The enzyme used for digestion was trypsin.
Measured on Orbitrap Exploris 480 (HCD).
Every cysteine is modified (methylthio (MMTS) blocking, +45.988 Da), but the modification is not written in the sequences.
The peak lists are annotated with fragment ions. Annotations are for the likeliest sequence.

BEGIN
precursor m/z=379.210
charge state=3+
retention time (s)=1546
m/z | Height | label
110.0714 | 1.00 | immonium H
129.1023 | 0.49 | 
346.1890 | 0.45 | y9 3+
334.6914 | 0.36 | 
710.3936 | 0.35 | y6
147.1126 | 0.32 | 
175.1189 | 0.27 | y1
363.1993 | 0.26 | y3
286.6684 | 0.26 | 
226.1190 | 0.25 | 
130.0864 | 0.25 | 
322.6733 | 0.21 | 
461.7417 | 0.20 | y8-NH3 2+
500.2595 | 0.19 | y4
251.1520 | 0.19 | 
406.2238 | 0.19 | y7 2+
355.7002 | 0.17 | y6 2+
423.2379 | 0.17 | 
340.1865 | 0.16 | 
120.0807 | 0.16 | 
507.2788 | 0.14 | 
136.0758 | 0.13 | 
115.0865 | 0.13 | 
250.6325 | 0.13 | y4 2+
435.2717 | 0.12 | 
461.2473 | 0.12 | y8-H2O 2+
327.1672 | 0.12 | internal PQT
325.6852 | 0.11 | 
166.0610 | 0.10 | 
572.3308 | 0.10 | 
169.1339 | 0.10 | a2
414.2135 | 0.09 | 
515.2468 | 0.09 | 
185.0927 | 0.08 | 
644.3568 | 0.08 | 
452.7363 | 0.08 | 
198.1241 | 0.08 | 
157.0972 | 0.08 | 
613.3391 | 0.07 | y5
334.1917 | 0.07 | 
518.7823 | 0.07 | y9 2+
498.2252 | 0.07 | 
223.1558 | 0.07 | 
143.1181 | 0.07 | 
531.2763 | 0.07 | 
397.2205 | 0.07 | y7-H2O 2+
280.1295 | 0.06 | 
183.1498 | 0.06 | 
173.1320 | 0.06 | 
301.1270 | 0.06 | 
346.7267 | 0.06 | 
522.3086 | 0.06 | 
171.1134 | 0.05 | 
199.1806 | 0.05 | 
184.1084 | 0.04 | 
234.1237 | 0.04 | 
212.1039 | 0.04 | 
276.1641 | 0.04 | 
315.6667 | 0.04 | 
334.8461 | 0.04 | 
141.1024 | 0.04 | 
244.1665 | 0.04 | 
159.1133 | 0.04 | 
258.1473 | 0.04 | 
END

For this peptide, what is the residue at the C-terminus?
R, arginine.

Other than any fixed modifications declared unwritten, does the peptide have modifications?
No.

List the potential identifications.
VPQTPLHTSR
Match probability: 90%
Could also be: none found